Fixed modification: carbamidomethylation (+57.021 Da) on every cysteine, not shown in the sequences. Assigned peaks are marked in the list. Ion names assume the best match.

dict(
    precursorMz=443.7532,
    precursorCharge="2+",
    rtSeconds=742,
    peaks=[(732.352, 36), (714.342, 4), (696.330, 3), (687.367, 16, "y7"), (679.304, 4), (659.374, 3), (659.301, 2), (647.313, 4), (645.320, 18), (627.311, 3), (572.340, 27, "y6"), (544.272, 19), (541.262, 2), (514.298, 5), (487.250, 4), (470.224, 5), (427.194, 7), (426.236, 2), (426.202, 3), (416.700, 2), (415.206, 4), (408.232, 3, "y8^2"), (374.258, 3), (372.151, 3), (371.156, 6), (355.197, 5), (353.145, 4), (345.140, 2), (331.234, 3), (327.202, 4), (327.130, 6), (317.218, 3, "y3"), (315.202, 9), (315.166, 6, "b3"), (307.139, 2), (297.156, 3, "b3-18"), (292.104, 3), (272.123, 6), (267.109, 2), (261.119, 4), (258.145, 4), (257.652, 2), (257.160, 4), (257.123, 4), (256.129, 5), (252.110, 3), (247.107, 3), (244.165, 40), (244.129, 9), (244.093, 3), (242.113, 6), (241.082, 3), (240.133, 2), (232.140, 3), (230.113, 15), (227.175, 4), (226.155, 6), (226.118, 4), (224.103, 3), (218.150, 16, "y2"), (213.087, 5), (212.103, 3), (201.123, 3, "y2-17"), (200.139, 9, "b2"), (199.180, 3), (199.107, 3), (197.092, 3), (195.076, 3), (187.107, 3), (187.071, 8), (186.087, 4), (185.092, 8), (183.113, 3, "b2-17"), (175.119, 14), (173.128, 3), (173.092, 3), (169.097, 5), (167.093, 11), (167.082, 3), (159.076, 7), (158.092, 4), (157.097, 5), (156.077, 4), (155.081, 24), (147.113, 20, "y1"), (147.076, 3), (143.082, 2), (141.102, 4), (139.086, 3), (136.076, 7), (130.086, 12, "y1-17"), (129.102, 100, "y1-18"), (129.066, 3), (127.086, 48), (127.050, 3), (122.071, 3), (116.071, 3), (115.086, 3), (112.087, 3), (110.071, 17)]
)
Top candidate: AKDPSAVAK
Confidence in the match: secure, 99%
PTMs: none | Elemental formula: C38H67N11O13 | Error: -0.2 ppm | Matched intensity: 29% | Bonds covered: 6 of 8 | Source protein: Glucose-6-phosphate isomerase (GPI, Q3ZBD7) | Residues: 233-241 | Residues the ladder does not order: P4-A6

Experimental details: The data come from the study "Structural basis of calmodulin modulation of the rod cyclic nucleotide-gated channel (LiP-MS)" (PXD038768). The sample was prepared from Bos taurus. Sample details: material: rod outer segment membranes. Cleavage enzyme: trypsin. Acquisition: HCD on Orbitrap Exploris 480.